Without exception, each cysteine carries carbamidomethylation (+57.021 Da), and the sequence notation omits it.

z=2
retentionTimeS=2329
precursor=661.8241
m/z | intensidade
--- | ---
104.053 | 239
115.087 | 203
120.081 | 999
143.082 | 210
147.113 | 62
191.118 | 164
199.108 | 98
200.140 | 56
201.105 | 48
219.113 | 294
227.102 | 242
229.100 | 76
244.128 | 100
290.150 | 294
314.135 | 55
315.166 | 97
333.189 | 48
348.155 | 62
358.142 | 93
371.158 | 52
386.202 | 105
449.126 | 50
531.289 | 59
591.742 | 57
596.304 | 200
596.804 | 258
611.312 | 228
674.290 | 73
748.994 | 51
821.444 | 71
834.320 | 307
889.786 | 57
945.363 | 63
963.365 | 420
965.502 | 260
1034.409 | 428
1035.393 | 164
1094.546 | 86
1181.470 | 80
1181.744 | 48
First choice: MPESGPLPETHK
Confidence: 99%
Other candidates: n/a
PTMs: none
Mass error: +0.0 ppm
Cleavages seen: 6 of 11
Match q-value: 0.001
Precursor neutral mass: 1321.634 Da
Residues whose order the peaks leave open: S4-G5, P6-L7, P8-H11
Peaks accounted for: [(147.113, "y_1 +K"), (611.312, "y_5"), (821.444, "y_7 +PL"), (965.502, "y_9 +SG"), (1094.546, "y_10 +E"), (596.304, "y_11++ +P"), (229.100, "b_2 +MP"), (358.142, "b_3 +E"), (201.105, "a_2"), (314.135, "PES internal"), (371.158, "PESG internal"), (104.053, "M immonium"), (596.804, "y_11++ M+1")]

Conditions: Sample from Macaca mulatta. Recorded for this sample: material: cerebrospinal fluid. The enzyme used for digestion was trypsin. Fragmentation was carried out by HCD, with Q Exactive as the instrument.